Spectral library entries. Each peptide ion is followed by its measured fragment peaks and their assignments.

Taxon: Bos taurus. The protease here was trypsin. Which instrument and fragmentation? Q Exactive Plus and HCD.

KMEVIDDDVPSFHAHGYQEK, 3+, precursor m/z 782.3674
(120.081 140) = imm F; (129.102 1000) = y1-H2O+; (130.086 106) = y1-NH3+; (147.113 147) = y1+; (215.122 92); (229.118 115) = EV internal; (258.145 153) = y2-H2O+; (260.143 140) = b2+
(261.090 207) = ME internal; (276.155 131) = y2+; (346.088 171) = DDD internal; (360.159 163) = MEV internal; (371.174 93) = b3-H2O+; (389.186 124) = b3+; (445.156 93) = DDDV internal; (459.172 137) = IDDD internal
(485.230 110) = y8++; (488.254 172) = b4+; (558.239 103); (601.336 126) = b5+; (624.299 259) = y5+; (642.302 95); (650.807 713) = y11++; (700.342 326) = y12++
(716.362 110) = b6+; (757.855 137) = y13++; (761.357 330) = y6+; (776.699 121) = p-NH3+++; (815.367 126) = y14++; (832.393 311) = y7+; (872.881 147) = y15++; (929.423 210) = y16++
(946.418 319) = b8+; (969.455 194) = y8+; (978.953 93) = y17++; (1043.479 141) = y18++; (1045.484 233) = b9+; (1109.002 106) = y19++; (1203.560 89) = y10+; (1300.606 585) = y11+
Conf.: 99%

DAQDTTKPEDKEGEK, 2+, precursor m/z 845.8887
(129.102 882) = y1-H2O+; (147.113 103) = y1+; (159.077 163) = a2+; (187.071 149) = b2+; (244.092 171) = QD internal; (290.134 194); (315.130 167) = b3+; (333.177 279) = y3+
(343.160 92); (428.216 265); (430.154 127) = b4+; (460.203 89); (462.218 162) = y4+; (472.241 130); (513.195 78) = b5-H2O+; (531.205 160) = b5+
(590.315 271) = y5+; (596.230 107); (614.239 219) = b6-H2O+; (631.319 185) = y11++; (632.272 107); (688.830 103) = y12++; (689.337 155) = y12++ 13C; (705.344 118) = y6+
(711.330 125); (729.340 96); (744.349 93) = y13-NH3++; (752.861 92) = y13++; (781.842 115); (788.379 304) = y14++; (828.379 229); (836.887 489) = p-H2O++
(913.435 117) = y8-H2O+; (931.436 1000) = y8+; (1018.470 260); (1059.530 200) = y9+; (1101.459 122) = b10+; (1160.574 183) = y10+; (1261.637 118) = y11+; (1376.660 131) = y12+
Conf.: 90%

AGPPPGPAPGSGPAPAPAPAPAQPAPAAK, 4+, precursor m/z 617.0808
(129.102 224) = y1-H2O+; (141.102 405) = PA-CO internal; (147.113 96) = y1+; (169.097 645) = PA internal; (212.103 88); (216.113 170); (226.119 118) = b3+; (240.134 110) = APA internal
(244.109 172); (266.150 170) = PAP internal; (297.156 334) = PAQ internal; (309.192 115); (323.171 158) = b4+; (337.187 507) = PAPA internal; (386.240 366) = y4+; (408.226 81) = PAPAA internal
(420.225 98) = b5+; (425.743 422) = y9++; (464.230 149); (465.247 101) = PAPAQ internal; (477.237 79); (487.718 96); (496.230 1000); (505.277 219) = PAPAPA internal
(509.788 215) = y11++; (517.277 137) = PPPGPA internal; (554.330 736) = y6+; (578.969 165); (593.835 102) = y13++; (635.314 101); (645.336 196) = b8+; (665.362 138) = y7-NH3+
(753.427 99) = y8+; (850.479 347) = y9+; (886.444 88) = b11+; (927.450 100); (943.463 253) = b12+; (991.455 357); (1018.569 216) = y11+; (1111.553 136) = b14+
Conf.: 99%